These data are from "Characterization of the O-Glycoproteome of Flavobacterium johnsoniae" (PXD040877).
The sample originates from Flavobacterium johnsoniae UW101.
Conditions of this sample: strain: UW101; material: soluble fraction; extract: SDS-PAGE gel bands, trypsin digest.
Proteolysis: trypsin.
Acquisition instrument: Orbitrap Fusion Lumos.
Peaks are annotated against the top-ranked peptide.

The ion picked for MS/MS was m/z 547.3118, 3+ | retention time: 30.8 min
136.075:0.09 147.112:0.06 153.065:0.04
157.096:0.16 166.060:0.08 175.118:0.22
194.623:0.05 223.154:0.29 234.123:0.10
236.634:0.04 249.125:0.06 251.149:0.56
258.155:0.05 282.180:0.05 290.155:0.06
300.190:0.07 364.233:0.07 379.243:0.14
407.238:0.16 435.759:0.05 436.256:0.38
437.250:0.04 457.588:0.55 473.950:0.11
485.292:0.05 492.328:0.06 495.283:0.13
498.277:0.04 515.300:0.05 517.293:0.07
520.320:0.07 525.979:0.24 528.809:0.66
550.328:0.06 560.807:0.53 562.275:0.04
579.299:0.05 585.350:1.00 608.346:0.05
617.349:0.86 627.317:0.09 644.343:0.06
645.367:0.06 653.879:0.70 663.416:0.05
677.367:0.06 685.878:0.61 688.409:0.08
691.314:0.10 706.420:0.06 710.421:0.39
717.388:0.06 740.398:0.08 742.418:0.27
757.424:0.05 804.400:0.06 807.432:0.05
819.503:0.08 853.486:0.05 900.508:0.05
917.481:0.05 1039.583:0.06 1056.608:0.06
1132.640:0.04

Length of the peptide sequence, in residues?
The peptide has 14 residues.

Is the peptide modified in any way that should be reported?
Yes, the peptide carries oxidation on M12.

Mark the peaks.
| m/z | ion |
|---|---|
| 157.096 | b2 |
| 175.118 | y1 |
| 258.155 | y4-64(2+) |
| 282.180 | int LSV-18 |
| 290.155 | y4(2+) |
| 300.190 | int LSV |
| 364.233 | int LHL |
| 379.243 | a4 |
| 407.238 | b4 |
| 437.250 | int HLSV |
| 457.588 | y11(3+) |
| 485.292 | y8-64(2+) |
| 492.328 | a5 |
| 495.283 | y12(3+) |
| 515.300 | y4-64 |
| 517.293 | y8(2+) |
| 520.320 | b5 |
| 525.979 | p-64(3+) |
| 528.809 | y9-64(2+) |
| 560.807 | y9(2+) |
| 562.275 | y4-17 |
| 579.299 | y4 |
| 585.350 | y10-64(2+) |
| 608.346 | y10-18(2+) |
| 617.349 | y10(2+) |
| 644.343 | y5-64 |
| 653.879 | y11-64(2+) |
| 677.367 | y11-17(2+) |
| 685.878 | y11(2+) |
| 688.409 | b7-18 |
| 691.314 | y5-17 |
| 706.420 | b7 |
| 710.421 | y12-64(2+) |
| 742.418 | y12(2+) |
| 757.424 | y6-64 |
| 804.400 | y6-17 |
| 819.503 | b8 |
| 917.481 | y7-17 |
| 1056.608 | y9-64 |

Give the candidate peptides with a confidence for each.
GVLHLSVLIETM[Oxidation]RR 0.99